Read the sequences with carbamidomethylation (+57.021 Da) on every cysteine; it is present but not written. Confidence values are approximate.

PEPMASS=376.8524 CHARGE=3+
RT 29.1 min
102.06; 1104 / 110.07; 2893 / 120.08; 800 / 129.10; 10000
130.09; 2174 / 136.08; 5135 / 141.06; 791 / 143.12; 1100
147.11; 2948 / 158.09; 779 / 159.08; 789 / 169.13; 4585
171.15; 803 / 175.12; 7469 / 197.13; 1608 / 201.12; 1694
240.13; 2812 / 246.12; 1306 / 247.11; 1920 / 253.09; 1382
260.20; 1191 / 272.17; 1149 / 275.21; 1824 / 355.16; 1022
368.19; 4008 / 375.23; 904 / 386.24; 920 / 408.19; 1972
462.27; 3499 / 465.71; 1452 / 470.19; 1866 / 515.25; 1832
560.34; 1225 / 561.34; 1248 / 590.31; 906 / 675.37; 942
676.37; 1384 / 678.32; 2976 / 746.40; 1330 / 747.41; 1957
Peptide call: VVDHYENPR
Conf.: confident, 99%
Modifications: none | Formula: C49H73N15O16 | Precursor error: -0.5 ppm | Matched intensity: 32% | Cleavages seen: 6 of 8 | Protein match: Iron-sulfur cluster assembly enzyme ISCU (Iscu, Q9D7P6) | Protein positions: 40-48 | Species: Mus musculus | Precursor neutral mass: 1127.535 Da | Residues the ladder does not order: E6-N7
Assigned peaks: 102.06 (immonium E), 110.07 (immonium H), 136.08 (immonium Y), 158.09 (y1-NH3), 171.15 (a2), 175.12 (y1), 272.17 (y2), 408.19 (y6^2+), 465.71 (y7^2+), 515.25 (y4), 678.32 (y5)

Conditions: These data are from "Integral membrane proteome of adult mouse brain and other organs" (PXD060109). The sample derives from Mus musculus. Recorded for this sample: genotype: wild type; material: forebrain; extract: integral membrane fraction (carbonate-extracted); time: adult. The digest was prepared with trypsin.